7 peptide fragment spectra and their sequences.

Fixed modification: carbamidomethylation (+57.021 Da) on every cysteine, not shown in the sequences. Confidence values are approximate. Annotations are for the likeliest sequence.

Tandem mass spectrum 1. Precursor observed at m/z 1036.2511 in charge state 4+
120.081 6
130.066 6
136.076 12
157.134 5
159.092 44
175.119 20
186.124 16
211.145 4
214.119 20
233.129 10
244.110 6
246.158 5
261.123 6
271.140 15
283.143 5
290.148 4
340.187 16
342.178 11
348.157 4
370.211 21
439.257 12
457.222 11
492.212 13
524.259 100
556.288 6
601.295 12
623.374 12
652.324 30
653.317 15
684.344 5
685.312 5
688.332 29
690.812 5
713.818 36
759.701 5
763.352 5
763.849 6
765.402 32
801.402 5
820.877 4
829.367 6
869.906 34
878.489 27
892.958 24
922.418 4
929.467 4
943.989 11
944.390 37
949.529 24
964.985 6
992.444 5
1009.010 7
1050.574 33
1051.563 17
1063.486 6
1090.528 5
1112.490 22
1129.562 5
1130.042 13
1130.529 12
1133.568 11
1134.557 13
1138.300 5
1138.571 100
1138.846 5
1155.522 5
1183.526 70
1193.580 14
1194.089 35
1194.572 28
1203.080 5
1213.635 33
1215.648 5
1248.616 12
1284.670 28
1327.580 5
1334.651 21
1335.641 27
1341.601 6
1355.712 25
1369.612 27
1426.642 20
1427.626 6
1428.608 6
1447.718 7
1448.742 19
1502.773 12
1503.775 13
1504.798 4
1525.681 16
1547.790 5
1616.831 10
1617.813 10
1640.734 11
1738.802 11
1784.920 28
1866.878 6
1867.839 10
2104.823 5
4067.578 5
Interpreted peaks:
- 175.12: y1 +R
- 290.15: y2 +D
- 524.26: y4 +PH
- 652.32: y5 +Q
- 765.40: y6 +L
- 878.49: y7 +L
- 949.53: y8 +A
- 1050.57: y9 +T
- 1213.64: y10 +Y
- 1284.67: y11 +A
- 1355.71: y12 +A
- 1502.77: y13 +F
- 1616.83: y14 +N
- 1784.92: y16 +PA
- 892.96: y16^2
- 964.99: y18^2 +GS
- 1138.57: y21^2 +PYS
- 829.37: b7
- 944.39: b8 +D
- 1112.49: b10 +PA
- 1183.53: b11 +A
- 1369.61: b12 +W
- 685.31: b12^2
- 1426.64: b13 +G
- 713.82: b13^2
- 1525.68: b14 +V
- 763.35: b14^2
- 1738.80: b16 +NV
- 869.91: b16^2
- 1866.88: b17 +Q
- 1129.56: y21-H2O^2
- 1130.04: y21-NH3^2
- 1193.58: y22-H2O^2
- 1194.09: y22-NH3^2
- 157.13: a2
- 186.12: internal VN-CO
- 214.12: internal VN
- 233.13: internal PY-CO
- 244.11: internal WG
- 261.12: internal PY
- 271.14: internal GVN
- 283.14: internal PAN
- 342.18: internal NVQ
- 348.16: internal EAF
- 370.21: internal GVNV
- 457.22: internal WGVN
- 492.21: internal PYSGS
- 120.08: imm F
- 136.08: imm Y
- 159.09: imm W
- 763.85: b14^2 M+1
- 1503.78: y13 M+1
What it could be: {"ALEAFHCDPAAWGVNVQPYSGSPANFAAYTALLQPHDR": "secure, 99%"}
Calculated mass: 4140.9541 Da
Bond coverage: 24 of 37

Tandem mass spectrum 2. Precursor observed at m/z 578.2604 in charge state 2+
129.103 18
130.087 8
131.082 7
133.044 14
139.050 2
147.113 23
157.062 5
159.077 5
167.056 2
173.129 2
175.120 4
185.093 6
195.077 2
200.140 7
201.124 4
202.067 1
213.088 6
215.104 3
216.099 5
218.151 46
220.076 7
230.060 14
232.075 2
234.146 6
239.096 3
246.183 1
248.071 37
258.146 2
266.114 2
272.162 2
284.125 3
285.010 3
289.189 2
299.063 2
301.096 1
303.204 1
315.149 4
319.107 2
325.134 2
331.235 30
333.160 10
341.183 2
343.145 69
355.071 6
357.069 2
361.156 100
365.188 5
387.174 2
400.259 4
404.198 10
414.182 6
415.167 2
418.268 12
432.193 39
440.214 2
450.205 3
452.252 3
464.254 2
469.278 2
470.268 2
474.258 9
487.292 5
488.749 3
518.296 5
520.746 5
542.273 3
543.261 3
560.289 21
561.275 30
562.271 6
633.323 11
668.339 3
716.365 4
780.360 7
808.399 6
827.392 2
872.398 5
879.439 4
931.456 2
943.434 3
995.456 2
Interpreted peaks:
- 147.11: y1 +K
- 474.26: y4 +PTE
- 668.34: y6 +GH
- 872.40: y8 +GM[Oxidation]
- 943.43: y9 +A
- 520.75: y10^2 +P
- 213.09: b2 +DP
- 284.13: b3 +A
- 129.10: y1-H2O
- 130.09: y1-NH3
- 258.15: y2-H2O
- 808.40: y8-CH4SO
- 879.44: y9-CH4SO
- 488.75: y10-CH4SO^2
- 195.08: b2-H2O
- 266.11: b3-H2O
- 185.09: a2
What it could be: {"DPAGM[Oxidation]GHPTEK": "probable, 90%"}
Calculated mass: 1154.5026 Da
Bond coverage: 6 of 10

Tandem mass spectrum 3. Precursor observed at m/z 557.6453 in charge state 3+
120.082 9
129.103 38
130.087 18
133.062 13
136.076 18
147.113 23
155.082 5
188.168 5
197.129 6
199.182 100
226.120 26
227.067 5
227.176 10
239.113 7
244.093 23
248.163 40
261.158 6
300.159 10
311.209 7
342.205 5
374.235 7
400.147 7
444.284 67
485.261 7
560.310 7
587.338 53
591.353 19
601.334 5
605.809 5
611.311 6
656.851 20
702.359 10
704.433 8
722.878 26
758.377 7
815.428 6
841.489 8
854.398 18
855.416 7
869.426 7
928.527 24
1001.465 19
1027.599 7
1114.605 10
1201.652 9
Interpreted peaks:
- 147.11: y1 +K
- 248.16: y2 +T
- 444.28: y4 +PV
- 591.35: y5 +F
- 704.43: y6 +L
- 841.49: y7 +H
- 928.53: y8 +S
- 1027.60: y9 +V
- 1201.65: y11 +SS
- 601.33: y11^2
- 722.88: y13^2 +DQ
- 227.18: b2 +LL
- 342.21: b3 +D
- 129.10: y1-H2O
- 130.09: y1-NH3
- 656.85: y12-NH3^2
- 605.81: b11-NH3^2
- 199.18: a2
- 197.13: internal PV
- 244.09: internal DQ
- 261.16: internal LF
- 120.08: imm F
What it could be: {"LLDQSSVSHLFPVTK": "secure, 99%"}
Calculated mass: 1669.9039 Da
Bond coverage: 11 of 14

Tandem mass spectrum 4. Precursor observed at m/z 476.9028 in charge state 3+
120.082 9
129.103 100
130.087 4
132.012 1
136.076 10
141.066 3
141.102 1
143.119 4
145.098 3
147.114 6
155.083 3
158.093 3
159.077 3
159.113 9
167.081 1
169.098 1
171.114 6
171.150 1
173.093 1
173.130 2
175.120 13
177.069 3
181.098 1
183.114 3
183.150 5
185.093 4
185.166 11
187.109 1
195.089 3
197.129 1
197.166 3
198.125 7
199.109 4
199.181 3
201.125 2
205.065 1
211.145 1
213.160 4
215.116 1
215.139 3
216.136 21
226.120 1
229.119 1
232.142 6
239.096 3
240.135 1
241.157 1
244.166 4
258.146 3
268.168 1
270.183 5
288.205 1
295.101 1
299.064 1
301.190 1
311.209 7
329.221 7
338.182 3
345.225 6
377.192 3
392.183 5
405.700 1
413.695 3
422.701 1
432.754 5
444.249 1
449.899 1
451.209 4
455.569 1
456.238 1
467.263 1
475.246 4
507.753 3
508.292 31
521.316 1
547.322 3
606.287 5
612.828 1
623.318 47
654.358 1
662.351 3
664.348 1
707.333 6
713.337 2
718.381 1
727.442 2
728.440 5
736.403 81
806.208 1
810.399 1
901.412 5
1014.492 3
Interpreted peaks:
- 175.12: y1 +R
- 338.18: y2 +Y
- 475.25: y3 +H
- 606.29: y4 +M
- 707.33: y5 +T
- 422.70: y6^2 +H
- 901.41: y7 +G
- 451.21: y7^2
- 1014.49: y8 +L
- 507.75: y8^2
- 612.83: y10^2 +PI
- 205.07: b2 +M[Oxidation]G
- 158.09: y1-NH3
- 413.70: y6-H2O^2
- 141.07: b2-CH4SO
- 177.07: a2
- 455.57: precursor-CH4SO^3
- 136.08: imm Y
What it could be: {"M[Oxidation]GPILGHTMHYR": "probable, 90%"}
Calculated mass: 1427.6802 Da
Bond coverage: 9 of 11
Organism: Arabidopsis thaliana

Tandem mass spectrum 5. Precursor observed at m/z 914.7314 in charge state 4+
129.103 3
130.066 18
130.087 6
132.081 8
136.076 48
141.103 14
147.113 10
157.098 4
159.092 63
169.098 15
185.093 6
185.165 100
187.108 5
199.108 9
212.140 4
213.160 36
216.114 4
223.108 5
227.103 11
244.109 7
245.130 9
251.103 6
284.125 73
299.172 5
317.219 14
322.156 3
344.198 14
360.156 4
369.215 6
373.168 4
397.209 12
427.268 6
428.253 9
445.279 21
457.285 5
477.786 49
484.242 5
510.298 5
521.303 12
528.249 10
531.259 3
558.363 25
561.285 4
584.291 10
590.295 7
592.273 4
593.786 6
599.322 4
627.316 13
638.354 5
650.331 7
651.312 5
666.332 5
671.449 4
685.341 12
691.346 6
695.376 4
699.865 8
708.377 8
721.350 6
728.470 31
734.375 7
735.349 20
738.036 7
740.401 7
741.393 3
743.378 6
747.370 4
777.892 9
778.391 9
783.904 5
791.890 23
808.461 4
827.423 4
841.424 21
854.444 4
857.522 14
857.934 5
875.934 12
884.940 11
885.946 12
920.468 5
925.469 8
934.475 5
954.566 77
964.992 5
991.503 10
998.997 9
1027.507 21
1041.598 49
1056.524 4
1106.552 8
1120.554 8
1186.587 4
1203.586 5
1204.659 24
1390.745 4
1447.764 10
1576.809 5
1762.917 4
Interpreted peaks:
- 147.11: y1 +K
- 317.22: y3 +GI
- 445.28: y4 +Q
- 558.36: y5 +I
- 671.45: y6 +I
- 728.47: y7 +G
- 954.57: y9 +PE
- 477.79: y9^2
- 1041.60: y10 +S
- 521.30: y10^2
- 1204.66: y11 +Y
- 1390.75: y12 +W
- 1447.76: y13 +G
- 1576.81: y14 +E
- 1762.92: y16 +SV
- 213.16: b2 +VL
- 740.40: b7
- 708.38: b13^2
- 841.42: b15^2 +EH
- 561.29: b15^3
- 129.10: y1-H2O
- 130.09: y1-NH3
- 427.27: y4-H2O
- 428.25: y4-NH3
- 699.87: b13-NH3^2
- 185.17: a2
- 141.10: internal PA-CO
- 157.10: internal SP-CO
- 169.10: internal PA
- 185.09: internal SP
- 187.11: internal VS
- 199.11: internal PE-CO
- 216.11: internal GW-CO
- 223.11: internal YS-CO
- 227.10: internal PE
- 244.11: internal GW
- 245.13: internal PF
- 251.10: internal YS
- 284.13: internal PAD
- 299.17: internal IQG
- 344.20: internal PFV
- 360.16: internal DPF
- 397.21: internal LPAD
- 457.29: internal PFVI
- 510.30: internal PEGII
- 528.25: internal PADPF
- 592.27: internal PDEHL
- 627.32: internal PADPFV
- 638.35: internal PEGIIQ
- 691.35: internal PDEHLV
- 136.08: imm Y
- 159.09: imm W
What it could be: {"VLPADPFVINHPDEHLVSVEGWYSPEGIIQGIK": "secure, 99%"}
Calculated mass: 3654.8722 Da
Bond coverage: 17 of 32

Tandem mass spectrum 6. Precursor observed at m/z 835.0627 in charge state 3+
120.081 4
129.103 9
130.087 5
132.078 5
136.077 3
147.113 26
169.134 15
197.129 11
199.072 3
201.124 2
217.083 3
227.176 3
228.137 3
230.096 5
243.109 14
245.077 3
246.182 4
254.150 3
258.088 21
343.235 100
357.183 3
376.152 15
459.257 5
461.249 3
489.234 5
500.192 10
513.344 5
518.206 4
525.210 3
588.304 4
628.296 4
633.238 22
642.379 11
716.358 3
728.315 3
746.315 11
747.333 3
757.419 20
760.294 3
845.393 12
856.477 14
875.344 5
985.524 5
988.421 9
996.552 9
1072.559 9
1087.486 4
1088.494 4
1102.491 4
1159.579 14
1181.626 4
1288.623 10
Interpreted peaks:
- 147.11: y1 +K
- 246.18: y2 +V
- 343.24: y3 +P
- 513.34: y5 +GI
- 642.38: y6 +E
- 757.42: y7 +D
- 856.48: y8 +V
- 985.52: y9 +E
- 1072.56: y10 +S
- 1159.58: y11 +S
- 1288.62: y12 +E
- 243.11: b3 +GGQ
- 500.19: b5 +PC
- 875.34: b8 +PYD
- 988.42: b9 +I
- 1087.49: b10 +V
- 129.10: y1-H2O
- 130.09: y1-NH3
- 169.13: internal PV-CO
- 197.13: internal PV
- 199.07: internal ES-H2O
- 217.08: internal ES
- 245.08: internal DE
- 376.15: internal PYD
- 489.23: internal PYDI
- 518.21: internal PCPY
- 588.30: internal PYDIV
- 633.24: internal PCPYD
- 716.36: internal PYDIVQ
- 746.32: internal PCPYDI
- 136.08: imm Y
- 1088.49: b10 M+1
What it could be: {"GGQPCPYDIVQESSEVDEGIPVK": "secure, 99%"}
Calculated mass: 2502.1584 Da
Bond coverage: 16 of 22

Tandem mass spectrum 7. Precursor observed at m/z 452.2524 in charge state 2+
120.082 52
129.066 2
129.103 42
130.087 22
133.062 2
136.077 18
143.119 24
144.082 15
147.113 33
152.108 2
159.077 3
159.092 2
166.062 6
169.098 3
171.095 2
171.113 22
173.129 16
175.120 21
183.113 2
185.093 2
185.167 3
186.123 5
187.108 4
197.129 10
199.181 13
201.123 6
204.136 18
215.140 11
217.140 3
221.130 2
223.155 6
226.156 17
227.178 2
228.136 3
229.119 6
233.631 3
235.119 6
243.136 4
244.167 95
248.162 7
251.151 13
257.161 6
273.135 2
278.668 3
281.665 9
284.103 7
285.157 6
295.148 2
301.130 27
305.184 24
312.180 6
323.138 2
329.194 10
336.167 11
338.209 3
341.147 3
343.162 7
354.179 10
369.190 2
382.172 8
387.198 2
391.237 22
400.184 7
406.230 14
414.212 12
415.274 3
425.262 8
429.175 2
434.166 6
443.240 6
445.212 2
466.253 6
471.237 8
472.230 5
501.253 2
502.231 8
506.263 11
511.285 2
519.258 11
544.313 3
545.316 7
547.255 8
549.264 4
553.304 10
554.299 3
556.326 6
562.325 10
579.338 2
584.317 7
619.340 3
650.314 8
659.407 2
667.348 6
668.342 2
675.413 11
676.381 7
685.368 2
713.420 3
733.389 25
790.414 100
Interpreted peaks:
- 147.11: y1 +K
- 244.17: y2 +P
- 391.24: y3 +F
- 506.26: y4 +D
- 619.34: y5 +L
- 733.39: y7 +GG
- 790.41: y8 +G
- 171.11: b2 +IG
- 228.14: b3 +G
- 285.16: b4 +G
- 129.10: y1-H2O
- 130.09: y1-NH3
- 226.16: y2-H2O
- 387.20: y8-NH3^2
- 143.12: a2
- 257.16: a4
- 443.24: precursor-H2O^2
- 201.12: internal LD-CO
- 229.12: internal LD
- 343.16: internal GGLD
- 120.08: imm F
What it could be: {"IGGGLDFPK": "secure, 99%"}
Calculated mass: 902.4862 Da
Bond coverage: 8 of 8

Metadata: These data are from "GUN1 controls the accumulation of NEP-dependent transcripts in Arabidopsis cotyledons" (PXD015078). Biological source: Arabidopsis thaliana. Soluble protein extracts from 6-day-old seedlings grown on plates with or without the plastid translation inhibitor lincomycin were analysed by DDA proteomics to find chloroplast transit peptide fragments. Wild type and gun1 mutants were compared; the runs here are wild type (Col-0) only. The digestion used trypsin. The data come from Q Exactive.